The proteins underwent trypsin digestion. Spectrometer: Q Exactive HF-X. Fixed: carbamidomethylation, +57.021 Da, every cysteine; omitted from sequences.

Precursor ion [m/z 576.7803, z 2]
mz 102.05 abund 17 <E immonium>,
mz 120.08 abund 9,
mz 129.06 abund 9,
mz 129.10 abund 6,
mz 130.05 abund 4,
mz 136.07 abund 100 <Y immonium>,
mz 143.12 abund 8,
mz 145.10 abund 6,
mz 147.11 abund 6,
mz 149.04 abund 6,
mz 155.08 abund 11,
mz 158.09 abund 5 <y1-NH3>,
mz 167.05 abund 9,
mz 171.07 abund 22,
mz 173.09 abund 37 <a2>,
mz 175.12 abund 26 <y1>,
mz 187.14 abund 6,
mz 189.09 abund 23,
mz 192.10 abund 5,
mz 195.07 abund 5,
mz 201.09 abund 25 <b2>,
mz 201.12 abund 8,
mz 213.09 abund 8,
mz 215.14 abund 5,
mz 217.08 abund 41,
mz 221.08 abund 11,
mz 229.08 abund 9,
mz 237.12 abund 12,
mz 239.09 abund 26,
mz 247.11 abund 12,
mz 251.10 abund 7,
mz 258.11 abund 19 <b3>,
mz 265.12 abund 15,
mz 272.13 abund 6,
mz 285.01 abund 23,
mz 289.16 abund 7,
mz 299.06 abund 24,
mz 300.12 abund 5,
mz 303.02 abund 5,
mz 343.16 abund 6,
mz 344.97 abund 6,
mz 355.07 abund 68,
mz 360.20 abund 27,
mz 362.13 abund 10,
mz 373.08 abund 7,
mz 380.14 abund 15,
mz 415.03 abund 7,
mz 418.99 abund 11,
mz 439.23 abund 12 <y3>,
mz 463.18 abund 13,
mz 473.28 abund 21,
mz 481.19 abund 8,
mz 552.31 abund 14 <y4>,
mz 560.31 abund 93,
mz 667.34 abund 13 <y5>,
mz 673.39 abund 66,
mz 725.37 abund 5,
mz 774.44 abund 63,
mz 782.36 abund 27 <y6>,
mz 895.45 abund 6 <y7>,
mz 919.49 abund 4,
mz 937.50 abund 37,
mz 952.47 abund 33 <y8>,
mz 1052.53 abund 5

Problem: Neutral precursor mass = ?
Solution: 1151.546 Da, found by subtracting 1.00728 from the m/z and multiplying the difference by 2.

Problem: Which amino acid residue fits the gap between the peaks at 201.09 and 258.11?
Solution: Delta = 57.02; match: glycine (G) (residue mass 57.02).

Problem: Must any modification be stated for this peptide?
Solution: No reportable modification.

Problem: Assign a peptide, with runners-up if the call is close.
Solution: AEGLDDITYR 0.99

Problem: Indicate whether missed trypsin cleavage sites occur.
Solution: Count: 0.

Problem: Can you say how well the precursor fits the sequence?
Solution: Against the calculated m/z of 576.7802, the error is +0.2 ppm.

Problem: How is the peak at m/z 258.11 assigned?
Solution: m/z 258.11 is b3: the first 3 residues (AEG), charge 1+.